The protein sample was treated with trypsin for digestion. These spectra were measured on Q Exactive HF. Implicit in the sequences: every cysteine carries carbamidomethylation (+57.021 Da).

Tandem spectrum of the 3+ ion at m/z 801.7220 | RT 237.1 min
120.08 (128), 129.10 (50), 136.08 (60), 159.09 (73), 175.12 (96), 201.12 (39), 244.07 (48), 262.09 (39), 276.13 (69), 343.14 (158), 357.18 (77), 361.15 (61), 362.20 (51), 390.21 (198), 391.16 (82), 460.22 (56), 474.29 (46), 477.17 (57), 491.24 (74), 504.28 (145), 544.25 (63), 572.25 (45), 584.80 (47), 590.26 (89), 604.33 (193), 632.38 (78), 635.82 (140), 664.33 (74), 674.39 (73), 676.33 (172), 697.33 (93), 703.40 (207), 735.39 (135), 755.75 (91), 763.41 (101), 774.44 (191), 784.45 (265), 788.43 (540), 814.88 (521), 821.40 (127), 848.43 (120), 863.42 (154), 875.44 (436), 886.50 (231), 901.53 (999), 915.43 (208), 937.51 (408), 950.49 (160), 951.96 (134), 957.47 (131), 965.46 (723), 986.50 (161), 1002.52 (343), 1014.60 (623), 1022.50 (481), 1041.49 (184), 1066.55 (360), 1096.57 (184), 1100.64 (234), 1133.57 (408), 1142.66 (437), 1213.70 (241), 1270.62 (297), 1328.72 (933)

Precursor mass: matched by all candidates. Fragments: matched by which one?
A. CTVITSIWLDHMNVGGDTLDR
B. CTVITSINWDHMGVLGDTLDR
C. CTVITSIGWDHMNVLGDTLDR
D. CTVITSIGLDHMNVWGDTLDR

C fits best.

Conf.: near certain, 99%
Peak identities: {"965.46": "y17 2+", "814.88": "y14 2+", "1133.57": "y10", "1002.52": "y9", "1270.62": "y11", "676.33": "y6", "343.14": "b3-H2O", "504.28": "y4", "635.82": "y11 2+", "175.12": "y1", "159.09": "immonium W", "361.15": "b3", "244.07": "b2-H2O", "262.09": "b2"}
Likely interfering peptide: FQDAQILNTVLWR (2+, m/z 802.44): b2 276.13, b3 391.16, y3 474.29, b5 590.26, y7 901.53, y10 1213.70